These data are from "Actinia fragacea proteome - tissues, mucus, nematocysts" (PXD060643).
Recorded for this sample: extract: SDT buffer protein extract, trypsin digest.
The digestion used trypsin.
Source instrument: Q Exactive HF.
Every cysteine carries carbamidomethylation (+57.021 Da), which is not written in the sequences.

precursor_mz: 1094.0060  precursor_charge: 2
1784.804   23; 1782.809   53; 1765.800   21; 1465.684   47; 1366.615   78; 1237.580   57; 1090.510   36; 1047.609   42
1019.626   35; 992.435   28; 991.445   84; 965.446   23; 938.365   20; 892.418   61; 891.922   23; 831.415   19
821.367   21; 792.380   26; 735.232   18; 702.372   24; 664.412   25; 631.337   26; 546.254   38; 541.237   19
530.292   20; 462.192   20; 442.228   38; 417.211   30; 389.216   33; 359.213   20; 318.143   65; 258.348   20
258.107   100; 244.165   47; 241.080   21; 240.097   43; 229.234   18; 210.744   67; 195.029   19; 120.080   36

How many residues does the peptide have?
19 amino acid residues.

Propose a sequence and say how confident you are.
EQFPGYVEFVCEATTANPK
How sure: 99%
Alternatives: none close

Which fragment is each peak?
120.080 (F immonium), 240.097 (b2-18), 241.080 (b2-17), 244.165 (y2), 258.107 (b2), 318.143 (int PGY), 417.211 (int PGYV), 530.292 (y5), 541.237 (b5-18), 546.254 (int PGYVE), 631.337 (y6), 702.372 (y7), 821.367 (b7), 831.415 (y8), 891.922 (y16^2), 965.446 (y17^2), 991.445 (y9), 1090.510 (y10), 1237.580 (y11), 1366.615 (y12), 1465.684 (y13), 1765.800 (y16-17), 1782.809 (y16)